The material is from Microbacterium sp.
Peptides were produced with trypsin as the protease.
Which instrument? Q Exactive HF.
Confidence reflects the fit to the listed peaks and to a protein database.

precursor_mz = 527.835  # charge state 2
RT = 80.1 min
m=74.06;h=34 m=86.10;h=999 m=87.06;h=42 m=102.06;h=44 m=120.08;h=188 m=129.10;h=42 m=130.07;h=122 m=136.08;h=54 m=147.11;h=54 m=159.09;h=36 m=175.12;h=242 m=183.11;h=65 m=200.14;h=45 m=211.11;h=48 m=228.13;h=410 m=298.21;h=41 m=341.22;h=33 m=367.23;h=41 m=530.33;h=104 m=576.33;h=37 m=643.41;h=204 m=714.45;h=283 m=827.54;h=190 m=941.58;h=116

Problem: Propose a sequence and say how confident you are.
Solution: INLALIIER [high]

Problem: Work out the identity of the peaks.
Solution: 175.12: y1, 530.33: y4, 643.41: y5, 714.45: y6, 941.58: y8, 228.13: b2, 341.22: b3, 211.11: b2-17, 200.14: a2, 298.21: internal LAL, 86.10: Imm-L/I, 87.06: Imm-N, 102.06: Imm-E

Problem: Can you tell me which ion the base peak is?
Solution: The peak at m/z 86.10 is Imm-L/I: the immonium ion of leucine or isoleucine.

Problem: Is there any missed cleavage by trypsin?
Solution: Count: 0.

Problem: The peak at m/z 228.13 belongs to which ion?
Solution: m/z 228.13 represents b2, namely the first 2 residues (IN), charge 1+.